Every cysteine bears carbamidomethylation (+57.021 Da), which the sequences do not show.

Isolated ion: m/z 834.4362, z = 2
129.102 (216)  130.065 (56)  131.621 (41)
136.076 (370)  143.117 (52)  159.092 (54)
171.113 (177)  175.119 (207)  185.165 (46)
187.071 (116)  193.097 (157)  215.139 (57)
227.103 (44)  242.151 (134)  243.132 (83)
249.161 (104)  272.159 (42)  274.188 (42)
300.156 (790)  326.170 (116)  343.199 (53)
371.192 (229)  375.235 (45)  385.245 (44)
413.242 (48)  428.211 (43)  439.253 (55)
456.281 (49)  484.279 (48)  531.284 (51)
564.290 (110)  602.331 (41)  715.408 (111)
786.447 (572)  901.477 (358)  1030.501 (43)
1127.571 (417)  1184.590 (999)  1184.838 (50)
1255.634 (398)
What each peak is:
- y4, 531.284
- y5 +A, 602.331
- y6 +L, 715.408
- y7 +A, 786.447
- y8 +D, 901.477
- y9 +E, 1030.501
- y10 +P, 1127.571
- y10++, 564.290
- y11 +G, 1184.590
- y12 +A, 1255.634
- b2 +LG, 171.113
- b3 +E, 300.156
- b4 +L, 413.242
- b5 +A, 484.279
- a2, 143.117
- a3, 272.159
- a4, 385.245
- a5, 456.281
- int(GE), 187.071
- int(EL-CO), 215.139
- int(PE), 227.103
- int(LAG), 242.151
- int(EL), 243.132
- int(GELA), 371.192
Rank 1: LGELAGPEDALARQVE
How sure: almost certain
Precursor error: +3.1 ppm
Intensity explained: 75%
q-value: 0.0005
Taxon: Homo sapiens
Peptide ends: one end was not made by the enzyme
Order taken from the database: L1-G2, R13-E16

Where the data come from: The sample was taken from Homo sapiens. Sample conditions: material: lens fiber cells; extract: urea-insoluble fraction; lens region: outer nucleus. The protease here was trypsin. The peptide ions were fragmented by HCD; the mass spectrometer was Q Exactive.